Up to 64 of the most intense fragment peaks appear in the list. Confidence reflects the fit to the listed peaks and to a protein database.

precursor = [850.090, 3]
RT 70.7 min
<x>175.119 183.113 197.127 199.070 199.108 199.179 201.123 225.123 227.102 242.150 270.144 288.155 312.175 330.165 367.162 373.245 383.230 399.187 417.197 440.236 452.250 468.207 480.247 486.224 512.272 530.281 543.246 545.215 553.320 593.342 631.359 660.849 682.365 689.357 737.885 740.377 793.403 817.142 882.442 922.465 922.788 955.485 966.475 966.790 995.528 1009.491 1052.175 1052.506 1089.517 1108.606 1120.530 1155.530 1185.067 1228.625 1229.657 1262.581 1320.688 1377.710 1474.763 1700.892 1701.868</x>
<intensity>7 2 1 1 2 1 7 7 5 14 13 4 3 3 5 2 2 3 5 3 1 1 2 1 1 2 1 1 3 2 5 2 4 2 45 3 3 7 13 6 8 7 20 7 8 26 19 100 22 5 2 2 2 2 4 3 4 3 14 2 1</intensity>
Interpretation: ISSLESSGSPEPGPDLLAEELQHR
Estimated probability: 0.98
Mods: none; Bond coverage: 15 of 23; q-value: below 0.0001; Protein match: Serine/threonine-protein kinase N3 (Pkn3, Q8K045); Residues: 156-179; Taxon: Mus musculus; Precursor neutral mass: 2547.248 Da; Order not shown by the fragments: I1-S2, L4-E5, S7-E11, P14-D15, A18-E19
Fragment ions:
- 175.119: y1
- 183.113: b2-H2O
- 201.123: b2
- 270.144: b3-H2O
- 288.155: b3
- 312.175: y2
- 330.165: int. SLE
- 367.162: int. PGPD
- 383.230: b4-H2O
- 417.197: int. SSLE
- 440.236: y3
- 480.247: int. PGPDL
- 512.272: b5-H2O
- 530.281: b5
- 553.320: y4
- 660.849: y11 2+
- 682.365: y5
- 689.357: y12 2+
- 737.885: y13 2+
- 882.442: y7
- 966.475: y18 2+
- 995.528: y8
- 1108.606: y9
- 1320.688: y11
- 1377.710: y12
- 1474.763: y13

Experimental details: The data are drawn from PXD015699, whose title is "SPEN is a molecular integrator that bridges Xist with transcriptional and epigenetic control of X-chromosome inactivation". The sample derives from Mus musculus. Proteolysis: trypsin. Measured on Q Exactive HF-X (HCD).